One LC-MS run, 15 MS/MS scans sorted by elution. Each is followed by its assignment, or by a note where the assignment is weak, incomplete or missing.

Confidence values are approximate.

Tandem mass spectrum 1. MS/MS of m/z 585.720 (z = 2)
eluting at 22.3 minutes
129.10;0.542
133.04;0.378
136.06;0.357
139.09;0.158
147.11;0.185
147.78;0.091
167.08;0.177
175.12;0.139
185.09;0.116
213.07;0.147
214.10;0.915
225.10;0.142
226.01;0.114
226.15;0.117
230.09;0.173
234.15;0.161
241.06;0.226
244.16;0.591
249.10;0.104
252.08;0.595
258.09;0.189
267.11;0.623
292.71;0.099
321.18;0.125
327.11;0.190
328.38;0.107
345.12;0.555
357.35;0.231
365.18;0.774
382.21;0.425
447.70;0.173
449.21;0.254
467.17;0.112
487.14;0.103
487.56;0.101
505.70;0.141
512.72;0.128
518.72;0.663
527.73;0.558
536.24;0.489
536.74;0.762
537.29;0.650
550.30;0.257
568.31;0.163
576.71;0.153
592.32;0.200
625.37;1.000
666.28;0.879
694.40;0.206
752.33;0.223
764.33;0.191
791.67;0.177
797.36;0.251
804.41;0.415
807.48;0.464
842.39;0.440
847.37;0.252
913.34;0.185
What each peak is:
y1 147.11
y2 244.16
y6 666.28
y8 913.34
y9 2+ 505.70
b2 258.09
b3 345.12
y1-H2O 129.10
y2-H2O 226.15
y6-H3PO4 568.31
b3-H2O 327.11
b4-H2O 487.14
a1 133.04
a2 230.09
precursor-H2O 2+ 576.71
ID: C(cam)PSC(cam)PASS(ph)PK, probability 0.85 or C(cam)PSC(cam)PAS(ph)SPK, probability 0.10
Intensity explained: 25%
From protein: Insulin receptor substrate 2 (IRS2, Q9Y4H2)
Location: 613-622
Peptide ends: one end was not made by the enzyme

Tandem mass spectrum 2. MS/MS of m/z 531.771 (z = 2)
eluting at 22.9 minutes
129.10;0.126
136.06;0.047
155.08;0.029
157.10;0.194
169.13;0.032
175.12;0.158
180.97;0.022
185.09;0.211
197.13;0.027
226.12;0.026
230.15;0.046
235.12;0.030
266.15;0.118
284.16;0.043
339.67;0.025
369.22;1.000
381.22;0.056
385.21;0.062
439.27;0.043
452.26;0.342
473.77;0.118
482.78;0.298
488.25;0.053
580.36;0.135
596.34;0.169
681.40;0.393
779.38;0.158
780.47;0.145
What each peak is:
y1 175.12
y3 369.22
y5 2+ 339.67
y6 779.38
y8 2+ 488.25
b2 185.09
b3 284.16
b4 385.21
y4-H3PO4 452.26
y5-H3PO4 580.36
y6-H3PO4 681.40
y7-H3PO4 780.47
y8-H3PO4 2+ 439.27
b3-H2O 266.15
b6-H3PO4 596.34
a2 157.10
precursor-H3PO4 2+ 482.78
internal-PV-CO 169.13
internal-PV 197.13
internal-TK 230.15
ID: SPVTKT(ph)PPR, probability 0.99
Intensity explained: 89%
From protein: Eukaryotic translation initiation factor 4E-binding protein 1 (EIF4EBP1, Q13541)
Location: 65-73
Peptide ends: one end was not made by the enzyme

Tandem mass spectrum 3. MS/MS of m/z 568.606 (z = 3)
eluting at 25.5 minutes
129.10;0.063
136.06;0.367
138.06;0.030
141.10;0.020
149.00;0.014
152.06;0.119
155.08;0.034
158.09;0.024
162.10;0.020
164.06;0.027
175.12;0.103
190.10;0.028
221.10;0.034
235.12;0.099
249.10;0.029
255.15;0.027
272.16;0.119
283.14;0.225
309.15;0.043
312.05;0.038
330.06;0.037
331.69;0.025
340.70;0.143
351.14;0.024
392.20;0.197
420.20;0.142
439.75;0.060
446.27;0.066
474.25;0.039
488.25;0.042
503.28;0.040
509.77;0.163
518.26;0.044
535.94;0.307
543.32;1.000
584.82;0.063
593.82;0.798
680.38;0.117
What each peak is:
y1 175.12
y4 446.27
y5 543.32
y5 2+ 272.16
y6 680.38
y6 2+ 340.70
y8 2+ 439.75
b2 155.08
b3 283.14
b4 420.20
y1-NH3 158.09
y6-H2O 2+ 331.69
y9-H3PO4 2+ 474.25
y10-H3PO4 2+ 509.77
y12-H3PO4 2+ 593.82
a3 255.15
a4 392.20
precursor-H3PO4 3+ 535.94
internal-HP 235.12
ID: PGQHPAAS(ph)PTHPSAIR, probability 0.99
Intensity explained: 77%
From protein: Kinesin-1 heavy chain (KIF5B, P33176)
Location: 926-941

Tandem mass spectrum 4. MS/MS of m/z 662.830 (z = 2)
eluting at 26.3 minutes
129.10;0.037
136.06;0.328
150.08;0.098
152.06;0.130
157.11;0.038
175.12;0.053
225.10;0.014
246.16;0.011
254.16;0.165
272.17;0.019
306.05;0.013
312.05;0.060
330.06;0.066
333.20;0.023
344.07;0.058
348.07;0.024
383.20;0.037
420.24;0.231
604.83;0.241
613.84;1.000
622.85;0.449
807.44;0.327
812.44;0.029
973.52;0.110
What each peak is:
y1 175.12
y2 246.16
y9 807.44
b2 254.16
y1-H2O 157.11
y4-NH3 383.20
y11-H3PO4 973.52
b3-H2O 333.20
b4-H3PO4 420.24
precursor-H3PO4 2+ 613.84
ID: RPPS(ph)PAPAAPGAR, probability 0.85
Intensity explained: 56%
From protein: Threonylcarbamoyl-AMP synthase (YRDC, Q86U90)
Location: 34-46
Peptide ends: one end was not made by the enzyme

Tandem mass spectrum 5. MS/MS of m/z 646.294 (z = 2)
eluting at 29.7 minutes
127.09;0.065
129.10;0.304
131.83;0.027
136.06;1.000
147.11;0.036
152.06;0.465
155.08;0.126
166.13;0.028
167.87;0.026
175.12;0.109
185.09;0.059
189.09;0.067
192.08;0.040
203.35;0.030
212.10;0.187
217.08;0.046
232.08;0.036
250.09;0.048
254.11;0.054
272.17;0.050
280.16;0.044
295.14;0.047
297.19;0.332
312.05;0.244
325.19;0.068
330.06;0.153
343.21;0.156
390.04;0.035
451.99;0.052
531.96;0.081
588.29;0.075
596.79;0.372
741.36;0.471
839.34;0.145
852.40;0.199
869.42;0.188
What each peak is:
y1 175.12
y3 343.21
y9 839.34
b2 155.08
b3 212.10
b4 325.19
y9-H3PO4 741.36
y10-H3PO4 869.42
a2 127.09
a4 297.19
ID: GPGLQGGSAGS(ph)PAR, probability 0.70 or GPGLQGGS(ph)AGSPAR, probability 0.20
From protein: Filamin-A (FLNA, P21333)
Location: 1074-1087

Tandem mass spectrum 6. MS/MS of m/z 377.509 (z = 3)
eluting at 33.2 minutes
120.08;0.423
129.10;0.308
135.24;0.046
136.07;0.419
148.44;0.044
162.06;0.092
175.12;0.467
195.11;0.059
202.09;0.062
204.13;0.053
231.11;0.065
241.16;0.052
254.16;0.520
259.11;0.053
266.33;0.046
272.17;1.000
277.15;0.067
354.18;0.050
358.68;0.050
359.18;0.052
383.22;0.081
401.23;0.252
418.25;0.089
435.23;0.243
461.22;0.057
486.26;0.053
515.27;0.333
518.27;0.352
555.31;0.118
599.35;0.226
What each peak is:
y1 175.12
y2 272.17
y3 435.23
b2 254.16
b3 401.23
b4 515.27
y4-H3PO4 518.27
b3-H2O 383.22
imm(F) 120.08
imm(Y) 136.07
ID: RPFNT(ph)YPR, probability 0.99
Intensity explained: 71%
From protein: Serine/threonine-protein kinase PAK 4 (PAK4, O96013)
Location: 203-210
Peptide ends: one end was not made by the enzyme

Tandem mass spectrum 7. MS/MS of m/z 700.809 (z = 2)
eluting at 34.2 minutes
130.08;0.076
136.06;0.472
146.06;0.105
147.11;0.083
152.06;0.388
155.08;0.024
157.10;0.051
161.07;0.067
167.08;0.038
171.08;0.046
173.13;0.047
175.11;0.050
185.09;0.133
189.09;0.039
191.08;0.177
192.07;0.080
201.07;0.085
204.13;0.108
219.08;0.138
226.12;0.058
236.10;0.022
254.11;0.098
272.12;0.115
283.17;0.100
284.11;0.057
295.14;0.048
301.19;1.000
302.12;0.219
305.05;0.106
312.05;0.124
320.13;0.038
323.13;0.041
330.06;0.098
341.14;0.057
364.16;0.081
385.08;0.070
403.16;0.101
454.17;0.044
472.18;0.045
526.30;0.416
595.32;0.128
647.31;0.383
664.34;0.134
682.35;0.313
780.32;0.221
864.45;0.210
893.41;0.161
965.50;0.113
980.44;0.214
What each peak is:
y1 147.11
y2 204.13
y3 301.19
y5 526.30
y7 780.32
y8 893.41
y9 980.44
b2 219.08
b3 320.13
y1-NH3 130.08
y3-H2O 283.17
y6-H3PO4 595.32
y7-H3PO4 682.35
b2-H2O 201.07
b3-H2O 302.12
b4-H2O 403.16
a2 191.08
internal-PG 155.08
internal-ST-H2O 171.08
internal-ST 189.09
internal-PQ 226.12
ID: MSTTSISS(ph)PQPGK, probability 0.95
Intensity explained: 53%
From protein: Drebrin-like protein (DBNL, Q9UJU6)
Location: 268-280
Peptide ends: one end was not made by the enzyme

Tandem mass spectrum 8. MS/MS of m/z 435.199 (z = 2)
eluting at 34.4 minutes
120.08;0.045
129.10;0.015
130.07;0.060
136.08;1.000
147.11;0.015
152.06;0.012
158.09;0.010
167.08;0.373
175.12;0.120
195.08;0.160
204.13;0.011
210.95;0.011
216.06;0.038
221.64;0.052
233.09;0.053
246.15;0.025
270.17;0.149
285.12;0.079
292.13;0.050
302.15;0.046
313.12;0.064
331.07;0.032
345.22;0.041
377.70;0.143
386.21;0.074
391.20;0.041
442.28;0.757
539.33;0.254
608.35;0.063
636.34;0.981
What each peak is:
y1 175.12
y2 246.15
y3 345.22
y4 442.28
y4 2+ 221.64
y5 539.33
y5 2+ 270.17
b2 331.07
y1-NH3 158.09
y6-H3PO4 608.35
b2-H3PO4 233.09
precursor-H3PO4 2+ 386.21
imm(Y) 136.08
ID: YS(ph)PPVAR, probability 0.99
Intensity explained: 55%
From protein: Microtubule cross-linking factor 2 (MTCL2, O94964)
Location: 1254-1260
Peptide ends: one end was not made by the enzyme

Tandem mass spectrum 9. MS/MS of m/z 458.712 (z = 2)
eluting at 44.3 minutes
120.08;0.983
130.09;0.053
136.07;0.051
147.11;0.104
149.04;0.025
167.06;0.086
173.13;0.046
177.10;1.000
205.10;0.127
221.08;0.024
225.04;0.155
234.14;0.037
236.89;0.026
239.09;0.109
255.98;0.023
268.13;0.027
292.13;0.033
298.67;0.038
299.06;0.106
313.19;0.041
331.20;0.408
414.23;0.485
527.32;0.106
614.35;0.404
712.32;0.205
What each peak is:
y1 147.11
y2 234.14
y3 331.20
y6 712.32
b2 205.10
b3 292.13
y1-NH3 130.09
y3-H2O 313.19
y4-H3PO4 414.23
y5-H3PO4 527.32
y6-H3PO4 614.35
a2 177.10
imm(F) 120.08
ID: GFSLT(ph)PSK, probability 0.99
Intensity explained: 85%
From protein: Coilin (COIL, P38432)
Location: 299-306
Peptide ends: one end was not made by the enzyme

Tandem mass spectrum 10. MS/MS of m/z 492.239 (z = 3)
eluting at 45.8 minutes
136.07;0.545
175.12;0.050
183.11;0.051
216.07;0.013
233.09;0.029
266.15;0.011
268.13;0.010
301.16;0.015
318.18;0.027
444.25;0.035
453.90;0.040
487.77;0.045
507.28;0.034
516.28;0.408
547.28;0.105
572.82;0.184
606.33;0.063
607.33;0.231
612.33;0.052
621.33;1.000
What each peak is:
y1 175.12
y5 547.28
y8 2+ 444.25
y9 2+ 487.77
y10 2+ 516.28
y11 2+ 572.82
y10-H2O 2+ 507.28
y12-H3PO4 2+ 607.33
b2-H3PO4 233.09
imm(Y) 136.07
ID: YS(ph)LGSALRPSTSR, probability 0.99
Intensity explained: 57%
From protein: Vimentin (VIM, P08670)
Location: 38-50
Peptide ends: one end was not made by the enzyme

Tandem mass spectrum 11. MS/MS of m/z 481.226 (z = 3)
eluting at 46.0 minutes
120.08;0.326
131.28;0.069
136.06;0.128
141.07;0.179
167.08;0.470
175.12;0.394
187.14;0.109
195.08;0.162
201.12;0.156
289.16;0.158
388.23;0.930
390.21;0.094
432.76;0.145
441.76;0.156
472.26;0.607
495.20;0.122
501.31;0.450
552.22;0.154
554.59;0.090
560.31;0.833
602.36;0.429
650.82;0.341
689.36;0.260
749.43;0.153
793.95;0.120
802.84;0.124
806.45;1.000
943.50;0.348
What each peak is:
y1 175.12
y2 289.16
y3 388.23
y4 501.31
y5 602.36
y6 749.43
y7 806.45
y8 943.50
y8 2+ 472.26
b2-H3PO4 141.07
imm(F) 120.08
ID: AS(ph)PYHGFTIVNR, probability 0.98
Intensity explained: 58%
From protein: mRNA-decapping enzyme 1A (DCP1A, Q9NPI6)
Location: 61-72
Peptide ends: one end was not made by the enzyme

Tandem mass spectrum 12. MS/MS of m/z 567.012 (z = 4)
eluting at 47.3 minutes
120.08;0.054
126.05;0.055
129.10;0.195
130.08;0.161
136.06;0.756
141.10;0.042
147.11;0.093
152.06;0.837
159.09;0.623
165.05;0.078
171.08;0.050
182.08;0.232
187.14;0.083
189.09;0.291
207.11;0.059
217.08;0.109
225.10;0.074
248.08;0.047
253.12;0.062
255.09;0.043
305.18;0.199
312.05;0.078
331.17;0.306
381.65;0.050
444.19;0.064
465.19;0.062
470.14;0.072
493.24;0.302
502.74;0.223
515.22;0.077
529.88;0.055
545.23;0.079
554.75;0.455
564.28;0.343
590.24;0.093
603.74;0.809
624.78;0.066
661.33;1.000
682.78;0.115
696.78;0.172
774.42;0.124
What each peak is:
y1 147.11
y3 305.18
y5 493.24
y6 564.28
y7 661.33
y7 2+ 331.17
y8 774.42
b2 217.08
b11 2+ 603.74
b12 2+ 696.78
y1-H2O 129.10
b11-H3PO4 2+ 554.75
a2 189.09
internal-SH 225.10
internal-PAGMS 444.19
imm(W) 159.09
ID: SESHHGGS(ph)PIHWVLPAGMSAK, probability 0.75 or SES(ph)HHGGSPIHWVLPAGMSAK, probability 0.10 or S(ph)ESHHGGSPIHWVLPAGMSAK, probability 0.05
From protein: YTH domain-containing protein 1 (YTHDC1, Q96MU7)
Location: 417-437

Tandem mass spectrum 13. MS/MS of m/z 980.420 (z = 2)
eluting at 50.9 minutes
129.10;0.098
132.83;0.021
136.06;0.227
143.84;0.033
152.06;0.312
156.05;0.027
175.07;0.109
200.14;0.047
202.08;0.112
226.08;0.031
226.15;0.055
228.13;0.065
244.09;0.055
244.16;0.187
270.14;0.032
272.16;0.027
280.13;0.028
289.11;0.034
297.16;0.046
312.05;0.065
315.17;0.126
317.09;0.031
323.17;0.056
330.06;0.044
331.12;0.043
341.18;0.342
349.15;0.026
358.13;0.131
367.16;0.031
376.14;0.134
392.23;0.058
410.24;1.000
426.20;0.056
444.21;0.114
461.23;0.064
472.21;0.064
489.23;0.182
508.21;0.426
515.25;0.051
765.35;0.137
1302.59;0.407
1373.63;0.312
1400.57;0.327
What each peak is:
y2 244.16
y4 508.21
y7 765.35
y13 1400.57
b2 175.07
b4 376.14
b5 489.23
y1-H2O 129.10
y2-H2O 226.15
y4-H3PO4 410.24
y13-H3PO4 1302.59
y14-H3PO4 1373.63
b3-H2O 244.09
b4-H2O 358.13
b5-NH3 472.21
a5 461.23
internal-NL-CO 200.14
internal-SN 202.08
internal-NL 228.13
internal-SSN 289.11
internal-SNL-H2O 297.16
internal-SNL 315.17
ID: SSSNLAGNDDSFGSLPS(ph)PK, probability 0.90
Intensity explained: 71%
From protein: Rho GTPase-activating protein 7 (DLC1, Q96QB1)
Location: 626-644
Peptide ends: one end was not made by the enzyme

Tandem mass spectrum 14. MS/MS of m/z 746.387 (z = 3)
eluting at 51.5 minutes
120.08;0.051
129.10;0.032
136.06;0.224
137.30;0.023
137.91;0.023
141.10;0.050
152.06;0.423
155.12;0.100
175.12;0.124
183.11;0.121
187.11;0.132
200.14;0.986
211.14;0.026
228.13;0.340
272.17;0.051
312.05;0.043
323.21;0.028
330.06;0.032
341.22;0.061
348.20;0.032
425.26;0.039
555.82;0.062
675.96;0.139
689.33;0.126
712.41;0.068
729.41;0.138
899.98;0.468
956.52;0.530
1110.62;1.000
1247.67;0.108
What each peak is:
y1 175.12
y3 425.26
y6 712.41
y10 1110.62
y10 2+ 555.82
y11 1247.67
y13 2+ 729.41
b2 228.13
b3 341.22
y17-H3PO4 2+ 899.98
y18-H3PO4 2+ 956.52
b3-H2O 323.21
a2 200.14
internal-PL 211.14
internal-PLH 348.20
ID: NILGSQS(ph)PLHPSTLSTVIHR, probability 0.70 or NILGS(ph)QSPLHPSTLSTVIHR, probability 0.20
From protein: Growth factor receptor-bound protein 10 (GRB10, Q13322)
Location: 470-489

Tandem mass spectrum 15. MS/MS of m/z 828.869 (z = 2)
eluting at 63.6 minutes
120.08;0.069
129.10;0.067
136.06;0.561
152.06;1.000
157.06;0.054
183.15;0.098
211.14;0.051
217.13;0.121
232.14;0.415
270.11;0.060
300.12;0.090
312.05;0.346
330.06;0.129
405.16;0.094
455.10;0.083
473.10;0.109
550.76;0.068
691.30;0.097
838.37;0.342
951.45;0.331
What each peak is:
y2 232.14
y6 691.30
y7 838.37
y8 951.45
b3 300.12
internal-PFC(cam) 405.16
imm(F) 120.08
ID: SDPFC(cam)VLFTENN(deam)GR, probability 0.90
Intensity explained: 34%
From protein: Copine-2 (CPNE2, Q96FN4)
Location: 44-57

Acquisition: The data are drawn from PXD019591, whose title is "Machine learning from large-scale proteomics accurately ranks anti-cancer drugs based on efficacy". The sample is from Homo sapiens. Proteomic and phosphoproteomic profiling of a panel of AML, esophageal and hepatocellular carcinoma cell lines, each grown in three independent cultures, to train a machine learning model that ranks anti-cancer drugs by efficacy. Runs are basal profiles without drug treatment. Conditions of this sample: material: cancer cell line. Digestion: trypsin. Note that the instrument was Q Exactive Plus.